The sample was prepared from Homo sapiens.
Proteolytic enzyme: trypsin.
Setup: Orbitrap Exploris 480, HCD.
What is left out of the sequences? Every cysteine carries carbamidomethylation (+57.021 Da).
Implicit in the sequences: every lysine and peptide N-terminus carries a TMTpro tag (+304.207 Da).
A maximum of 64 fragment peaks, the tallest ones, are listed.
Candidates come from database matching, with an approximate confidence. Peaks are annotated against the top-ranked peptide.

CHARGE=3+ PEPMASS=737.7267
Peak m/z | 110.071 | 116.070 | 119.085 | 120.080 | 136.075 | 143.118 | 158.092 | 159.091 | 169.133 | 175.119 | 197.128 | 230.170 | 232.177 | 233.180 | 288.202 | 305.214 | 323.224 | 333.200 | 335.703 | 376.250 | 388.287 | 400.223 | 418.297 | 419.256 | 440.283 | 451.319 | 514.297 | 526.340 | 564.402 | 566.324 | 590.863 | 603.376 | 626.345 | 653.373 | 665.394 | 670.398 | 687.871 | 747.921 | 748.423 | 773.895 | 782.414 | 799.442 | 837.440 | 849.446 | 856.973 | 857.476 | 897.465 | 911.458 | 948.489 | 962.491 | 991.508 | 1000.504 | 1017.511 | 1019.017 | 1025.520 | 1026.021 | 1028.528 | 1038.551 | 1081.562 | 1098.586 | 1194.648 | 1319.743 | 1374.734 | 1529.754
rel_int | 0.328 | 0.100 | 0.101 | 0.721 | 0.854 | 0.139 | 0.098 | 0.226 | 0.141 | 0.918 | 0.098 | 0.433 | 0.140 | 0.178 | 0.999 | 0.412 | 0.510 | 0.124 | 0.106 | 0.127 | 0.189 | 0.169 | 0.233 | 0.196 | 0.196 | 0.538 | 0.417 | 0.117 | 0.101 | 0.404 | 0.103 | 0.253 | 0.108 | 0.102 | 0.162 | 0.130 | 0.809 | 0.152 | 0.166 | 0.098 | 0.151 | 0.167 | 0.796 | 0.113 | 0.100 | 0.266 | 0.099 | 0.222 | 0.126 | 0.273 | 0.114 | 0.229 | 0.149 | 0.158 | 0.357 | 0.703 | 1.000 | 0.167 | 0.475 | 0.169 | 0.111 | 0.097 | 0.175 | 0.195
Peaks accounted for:
y1	175.119
y2	288.202
y4	514.297
y5	670.398
y5^2	335.703
y6	799.442
y6^2	400.223
y9	1098.586
y11	1374.734
y11^2	687.871
y13^2	773.895
b1	419.256
b2	566.324
b3	665.394
b5	837.440
b6	1000.504
b12^2	849.446
b14^2	962.491
y1-17	158.092
y5-17	653.373
y6-17	782.414
y7-17	911.458
y9-17	1081.562
y10-17	1194.648
y13-17	1529.754
imm(F)	120.080
imm(Y)	136.075
cleaved tag	305.214
Interpretation: NFVGDYLGLEERPELR
Certainty: near certain, 99%
Modifications: only the fixed ones
Molecular formula: C93[13C]7H156N24[15N]2O30
Theoretical neutral mass: 2210.1656 Da
Precursor error: -3.3 ppm
Intensity explained: 54%
Backbone bonds with an ion: 11 of 15
Protein: Unconventional myosin-If (MYO1F, O00160)
Position in protein: 738-753
Taxon: Homo sapiens
Precursor neutral mass: 2210.158 Da
Residues whose order the peaks leave open: G4-D5, G8-E10, P13-E14